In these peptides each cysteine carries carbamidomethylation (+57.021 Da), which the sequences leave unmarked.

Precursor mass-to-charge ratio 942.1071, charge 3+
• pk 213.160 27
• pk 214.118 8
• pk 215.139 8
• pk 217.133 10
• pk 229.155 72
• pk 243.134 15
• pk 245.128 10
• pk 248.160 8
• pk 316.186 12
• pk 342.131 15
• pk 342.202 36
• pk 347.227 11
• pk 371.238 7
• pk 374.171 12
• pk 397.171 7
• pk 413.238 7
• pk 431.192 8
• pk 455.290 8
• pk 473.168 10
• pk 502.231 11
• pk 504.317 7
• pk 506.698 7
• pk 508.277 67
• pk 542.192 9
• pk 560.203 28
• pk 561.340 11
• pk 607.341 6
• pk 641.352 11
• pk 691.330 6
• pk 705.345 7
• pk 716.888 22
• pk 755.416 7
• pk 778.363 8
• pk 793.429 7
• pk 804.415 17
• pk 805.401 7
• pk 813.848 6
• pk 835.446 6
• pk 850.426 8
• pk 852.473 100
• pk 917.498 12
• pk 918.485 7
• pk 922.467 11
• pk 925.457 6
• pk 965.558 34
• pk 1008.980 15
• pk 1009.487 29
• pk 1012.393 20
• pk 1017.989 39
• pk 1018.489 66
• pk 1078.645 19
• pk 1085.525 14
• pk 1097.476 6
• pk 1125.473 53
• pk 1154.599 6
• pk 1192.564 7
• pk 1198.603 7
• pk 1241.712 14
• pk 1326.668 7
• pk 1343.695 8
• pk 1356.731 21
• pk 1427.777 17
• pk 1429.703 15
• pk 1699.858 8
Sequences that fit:
- SQQCADHNAIPFEGALYEWVPYTK - 90%
Formula: C128H182N32O39S
Error: +1.1 ppm
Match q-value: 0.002
Protein's organism: Psylliodes chrysocephalus
Neutral mass: 2823.299 Da
Order not shown by the fragments: S1-A9, P11-E13, G14-A15, P21-Y22, T23-K24
What each peak is:
* 248.160 = y(2)
* 508.277 = y(4)
* 607.341 = y(5)
* 793.429 = y(6)
* 922.467 = y(7)
* 1085.525 = y(8)
* 1198.603 = y(9)
* 1326.668 = y(11)
* 1699.858 = y(14)
* 850.426 = y(14)^2+
* 1012.393 = b(9)
* 506.698 = b(9)^2+
* 1125.473 = b(10)
* 813.848 = b(15)^2+
* 1097.476 = a(10)
* 374.171 = internal-PFE
* 431.192 = internal-PFEG
* 502.231 = internal-PFEGA

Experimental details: Biological source: Psylliodes chrysocephalus. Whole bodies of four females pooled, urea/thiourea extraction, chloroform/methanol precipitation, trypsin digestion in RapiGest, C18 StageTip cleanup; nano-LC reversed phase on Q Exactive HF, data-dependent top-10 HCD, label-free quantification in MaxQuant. Sample details: material: whole body, adult females (pool of 4). Protease: trypsin. Fragmentation was done with HCD.